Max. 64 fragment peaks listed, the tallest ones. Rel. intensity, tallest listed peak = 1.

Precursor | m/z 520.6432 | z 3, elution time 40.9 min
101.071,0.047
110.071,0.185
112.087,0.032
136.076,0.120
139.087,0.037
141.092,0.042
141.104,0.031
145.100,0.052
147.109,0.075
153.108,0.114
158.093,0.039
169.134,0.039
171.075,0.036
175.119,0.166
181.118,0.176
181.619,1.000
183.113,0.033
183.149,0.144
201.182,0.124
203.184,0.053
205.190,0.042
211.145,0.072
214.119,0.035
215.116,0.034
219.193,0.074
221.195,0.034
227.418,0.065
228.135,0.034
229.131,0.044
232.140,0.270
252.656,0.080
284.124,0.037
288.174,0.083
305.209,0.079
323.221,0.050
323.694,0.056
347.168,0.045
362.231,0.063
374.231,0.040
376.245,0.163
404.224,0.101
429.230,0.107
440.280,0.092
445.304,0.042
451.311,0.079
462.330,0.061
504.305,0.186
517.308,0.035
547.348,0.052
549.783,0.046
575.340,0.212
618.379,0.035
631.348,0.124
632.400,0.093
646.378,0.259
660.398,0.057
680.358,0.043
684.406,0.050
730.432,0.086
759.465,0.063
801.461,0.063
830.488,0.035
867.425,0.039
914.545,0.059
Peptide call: (itraq8)-AQAALAVNISAAR
Reliability: 0.99
Formula: C60[13C]7H118N21[15N]O20; Calculated mass: 1558.9098 Da; Mass error: -1.3 ppm; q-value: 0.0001; Neutral mass: 1558.908 Da; Stretches of unproven order: S10-A12
Fragment ions:
m/z 175.119: y1
m/z 404.224: y4
m/z 517.308: y5
m/z 631.348: y6
m/z 730.432: y7
m/z 801.461: y8
m/z 914.545: y9
m/z 376.245: b1
m/z 504.305: b2
m/z 575.340: b3
m/z 646.378: b4
m/z 759.465: b5
m/z 830.488: b6
m/z 158.093: y1-NH3
m/z 229.131: y2-NH3
m/z 547.348: a3
m/z 101.071: immonium Q
m/z 112.087: immonium R-NH3
m/z 305.209: intact tag

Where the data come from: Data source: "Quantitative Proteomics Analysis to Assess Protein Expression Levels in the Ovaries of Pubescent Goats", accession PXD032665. The origin of the sample is Capra hircus. Peptides were produced with trypsin as the protease. Acquisition was done on Q Exactive HF.